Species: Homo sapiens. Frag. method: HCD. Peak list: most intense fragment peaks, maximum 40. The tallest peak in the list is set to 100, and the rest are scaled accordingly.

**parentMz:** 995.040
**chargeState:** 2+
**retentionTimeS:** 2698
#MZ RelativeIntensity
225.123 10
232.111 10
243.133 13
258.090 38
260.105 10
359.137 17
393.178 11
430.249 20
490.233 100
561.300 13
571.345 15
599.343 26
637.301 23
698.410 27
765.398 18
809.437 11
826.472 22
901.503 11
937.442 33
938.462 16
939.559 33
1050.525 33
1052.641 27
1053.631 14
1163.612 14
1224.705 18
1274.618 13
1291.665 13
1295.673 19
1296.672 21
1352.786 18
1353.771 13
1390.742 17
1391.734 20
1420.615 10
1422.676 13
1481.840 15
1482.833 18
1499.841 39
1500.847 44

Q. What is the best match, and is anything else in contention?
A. KLEEVVQILGDKFPC[Carbamidomethyl]TL (prob. 99%)

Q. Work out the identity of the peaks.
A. 393.178 (y3), 490.233 (y4), 637.301 (y5), 765.398 (y6), 937.442 (y8), 1050.525 (y9), 1163.612 (y10), 1291.665 (y11), 1390.742 (y12), 599.343 (b5), 698.410 (b6), 826.472 (b7), 939.559 (b8), 1052.641 (b9), 1224.705 (b11), 1352.786 (b12), 1499.841 (b13), 809.437 (b7-NH3), 1481.840 (b13-H2O), 1482.833 (b13-NH3), 571.345 (a5), 225.123 (int(LE-H2O)), 243.133 (int(LE)), 258.090 (int(PC[Carbamidomethyl])), 359.137 (int(PC[Carbamidomethyl]T)), 1391.734 (y12 isotope), 1500.847 (b13 isotope)

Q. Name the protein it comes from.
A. Inosine triphosphate pyrophosphatase (ITPA, Q9BY32), residues 19 to 35.

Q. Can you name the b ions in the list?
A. b5, b6, b7, b8, b9, b11, b12 and b13.

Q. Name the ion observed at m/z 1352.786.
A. The annotation at m/z 1352.786 is b12, which stands for the first 12 residues (KLEEVVQILGDK), charge 1+.

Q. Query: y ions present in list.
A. y3, y4, y5, y6, y8, y9, y10, y11 and y12.